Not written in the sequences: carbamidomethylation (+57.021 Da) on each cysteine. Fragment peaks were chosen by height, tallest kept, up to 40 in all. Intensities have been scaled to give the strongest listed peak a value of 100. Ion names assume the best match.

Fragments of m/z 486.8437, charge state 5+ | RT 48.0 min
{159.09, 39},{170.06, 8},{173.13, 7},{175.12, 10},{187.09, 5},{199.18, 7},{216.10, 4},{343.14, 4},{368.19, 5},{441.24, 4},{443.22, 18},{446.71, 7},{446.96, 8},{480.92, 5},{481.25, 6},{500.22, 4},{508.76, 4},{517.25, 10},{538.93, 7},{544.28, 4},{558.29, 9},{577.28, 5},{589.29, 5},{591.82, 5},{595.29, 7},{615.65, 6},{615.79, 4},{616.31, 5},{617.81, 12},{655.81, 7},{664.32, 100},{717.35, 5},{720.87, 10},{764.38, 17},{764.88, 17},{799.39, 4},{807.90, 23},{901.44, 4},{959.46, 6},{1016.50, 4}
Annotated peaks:
175.12,y1 +R
959.46,y7
558.29,y8²⁺ +R
615.79,y9²⁺ +D
664.32,y10²⁺ +P
443.22,y10³⁺
720.87,y11²⁺ +I
480.92,y11³⁺
764.38,y12²⁺ +S
807.90,y13²⁺ +S
538.93,y13³⁺
517.25,b5
655.81,y10-NH3²⁺
216.10,int SQ
595.29,int PDRPE
159.09,imm(W)
481.25,y11³⁺ 13C
764.88,y12²⁺ 13C
Best hit: MSQLGIWSSIPDRPEHFHHR, 90%
Mods: none
Calculated mass: 2429.1811 Da
Precursor mass error: +0.4 ppm
Share of listed intensity explained: 70%
Backbone bonds with an ion: 9 of 19
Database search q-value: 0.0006
Taxon: Mus musculus
Cleavage: one end was not made by the enzyme

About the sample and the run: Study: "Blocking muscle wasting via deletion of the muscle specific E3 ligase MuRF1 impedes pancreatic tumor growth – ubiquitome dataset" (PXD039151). Taxonomy: Mus musculus. Conditions of this sample: material: tibialis anterior muscle (pooled); extract: diGly (K-ε-GG) ubiquitin remnant peptide enrichment. Protease: trypsin. Spectra from Orbitrap Fusion Lumos, fragmentation method HCD.